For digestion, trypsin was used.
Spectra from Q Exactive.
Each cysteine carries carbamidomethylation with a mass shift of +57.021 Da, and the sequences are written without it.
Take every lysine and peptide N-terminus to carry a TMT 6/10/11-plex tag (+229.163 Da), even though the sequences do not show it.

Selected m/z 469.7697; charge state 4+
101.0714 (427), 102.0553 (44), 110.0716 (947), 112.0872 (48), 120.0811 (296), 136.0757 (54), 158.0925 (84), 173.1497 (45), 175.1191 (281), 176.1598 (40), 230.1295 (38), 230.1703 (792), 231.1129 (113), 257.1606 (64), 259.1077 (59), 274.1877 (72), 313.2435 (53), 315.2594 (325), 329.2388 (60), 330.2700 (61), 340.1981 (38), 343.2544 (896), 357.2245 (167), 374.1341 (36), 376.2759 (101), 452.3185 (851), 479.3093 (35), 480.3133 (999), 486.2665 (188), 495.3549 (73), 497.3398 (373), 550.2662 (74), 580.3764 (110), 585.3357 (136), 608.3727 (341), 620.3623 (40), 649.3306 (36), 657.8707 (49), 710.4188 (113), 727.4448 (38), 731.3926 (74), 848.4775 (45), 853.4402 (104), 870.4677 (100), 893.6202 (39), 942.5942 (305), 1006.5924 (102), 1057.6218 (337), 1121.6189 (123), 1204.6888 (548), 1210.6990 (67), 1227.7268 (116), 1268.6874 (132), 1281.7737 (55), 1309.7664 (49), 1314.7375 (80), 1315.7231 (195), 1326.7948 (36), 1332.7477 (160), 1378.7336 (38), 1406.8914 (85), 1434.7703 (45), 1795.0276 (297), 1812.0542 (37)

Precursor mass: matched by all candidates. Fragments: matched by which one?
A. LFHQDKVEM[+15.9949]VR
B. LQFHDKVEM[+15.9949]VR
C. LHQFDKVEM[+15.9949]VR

Candidate C, LHQFDKVEM[+15.9949]VR. b and y ion matches: 10 for A, 10 for B and 13 for C.

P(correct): 99%
Matched peaks: 101.0714 [imm. Q] | 102.0553 [imm. E] | 110.0716 [imm. H] | 112.0872 [imm. R-NH3] | 120.0811 [imm. F] | 158.0925 [y1-NH3] | 175.1191 [y1] | 230.1703 [whole tag] | 257.1606 [y2-NH3] | 274.1877 [y2] | 315.2594 [a1] | 343.2544 [b1] | 357.2245 [y3-CH4SO] | 452.3185 [a2] | 480.3133 [b2] | 486.2665 [y4-CH4SO] | 550.2662 [y4] | 580.3764 [a3] | 585.3357 [y5-CH4SO] | 608.3727 [b3] | 620.3623 [int. FDK] | 649.3306 [y5] | 853.4402 [b5-NH3] | 870.4677 [b5] | 942.5942 [y6-CH4SO] | 1006.5924 [y6] | 1057.6218 [y7-CH4SO] | 1121.6189 [y7] | 1204.6888 [y8-CH4SO] | 1210.6990 [b6-NH3] | 1227.7268 [b6] | 1268.6874 [y8] | 1309.7664 [b7-NH3] | 1326.7948 [b7] | 1332.7477 [y9-CH4SO] | 1378.7336 [y9-H2O]